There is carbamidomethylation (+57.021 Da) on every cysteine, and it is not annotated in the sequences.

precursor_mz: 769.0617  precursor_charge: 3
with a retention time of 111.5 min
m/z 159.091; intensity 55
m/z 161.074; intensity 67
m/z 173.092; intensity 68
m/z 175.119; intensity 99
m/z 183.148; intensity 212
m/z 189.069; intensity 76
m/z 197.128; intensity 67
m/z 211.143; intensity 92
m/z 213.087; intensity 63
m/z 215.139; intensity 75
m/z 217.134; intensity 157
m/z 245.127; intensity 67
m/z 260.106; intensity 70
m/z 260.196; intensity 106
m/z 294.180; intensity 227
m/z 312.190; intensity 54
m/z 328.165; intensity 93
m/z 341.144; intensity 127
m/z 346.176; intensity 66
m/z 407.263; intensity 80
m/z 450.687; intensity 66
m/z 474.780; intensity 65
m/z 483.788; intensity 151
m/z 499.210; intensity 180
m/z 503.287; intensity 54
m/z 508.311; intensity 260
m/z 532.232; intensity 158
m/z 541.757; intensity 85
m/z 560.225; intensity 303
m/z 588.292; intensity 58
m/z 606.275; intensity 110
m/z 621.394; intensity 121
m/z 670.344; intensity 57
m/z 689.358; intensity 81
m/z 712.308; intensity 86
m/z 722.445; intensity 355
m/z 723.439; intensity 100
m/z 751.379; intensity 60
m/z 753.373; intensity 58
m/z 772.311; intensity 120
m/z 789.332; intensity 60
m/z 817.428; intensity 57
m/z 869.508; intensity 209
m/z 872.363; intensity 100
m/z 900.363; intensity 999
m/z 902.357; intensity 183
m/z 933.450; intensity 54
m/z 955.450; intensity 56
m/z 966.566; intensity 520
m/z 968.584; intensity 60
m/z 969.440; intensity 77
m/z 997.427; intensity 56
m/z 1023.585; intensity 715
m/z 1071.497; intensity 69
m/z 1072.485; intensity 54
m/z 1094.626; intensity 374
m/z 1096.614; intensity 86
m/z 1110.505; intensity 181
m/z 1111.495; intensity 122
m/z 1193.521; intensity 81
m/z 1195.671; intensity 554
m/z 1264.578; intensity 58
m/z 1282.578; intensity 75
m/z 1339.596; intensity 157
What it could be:
#1 GMAYHPDQPLTAGPFTITFLK (0.99)
Elemental formula: C108H161N25O29S
Backbone bonds with an ion: 16 of 20
From protein: Metal-dependent hydrolase (BATR1942_02730, A0ABM5LUJ9)
Organism: Bacillus atrophaeus
Observed mass: 2304.163 Da
Stretches of unproven order: G1-M2, Y4-H5, P6-D7, L20-K21
Ion assignments:
m/z 900.363: b8
m/z 1023.585: y9
m/z 1195.671: y11
m/z 966.566: y8
m/z 1094.626: y10
m/z 722.445: y6
m/z 560.225: b5
m/z 508.311: y4
m/z 294.180: int(PLT-18)
m/z 183.148: int(PL-28)
m/z 869.508: y7
m/z 1110.505: b10
m/z 499.210: b9^2
m/z 532.232: a5
m/z 217.134: int(PF-28)
m/z 1339.596: b13
m/z 483.788: y8^2
m/z 341.144: int(PDQ)
m/z 621.394: y5
m/z 772.311: b7
m/z 606.275: b11^2
m/z 260.196: y2
m/z 328.165: int(PFT-18)
m/z 211.143: int(PL)
m/z 1193.521: b11-18
m/z 407.263: y3
m/z 189.069: b2
m/z 1282.578: b12
m/z 215.139: int(LT)
m/z 260.106: b3
m/z 173.092: int(TA)
m/z 161.074: a2
m/z 197.128: int(LT-18)
m/z 245.127: int(PF)
m/z 450.687: b8^2
m/z 346.176: int(PFT)
m/z 474.780: y8-18^2
m/z 213.087: int(PD)
m/z 1264.578: b12-18
m/z 997.427: b9
m/z 312.190: int(PLT)
m/z 503.287: y9-18^2

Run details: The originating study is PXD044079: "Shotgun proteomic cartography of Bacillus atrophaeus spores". The sample material stems from Bacillus atrophaeus ATCC 9372. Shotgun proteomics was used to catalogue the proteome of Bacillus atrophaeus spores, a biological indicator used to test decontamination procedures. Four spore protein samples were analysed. Spore proteins briefly migrated on SDS-PAGE, excised as a single band, trypsin digested, and analysed by LC-MS/MS on a Q Exactive HF. Sample details: strain: ATCC 9372; material: spores; extract: SDS-PAGE single band, trypsin digest. Cleavage enzyme: trypsin. Recorded on Q Exactive HF.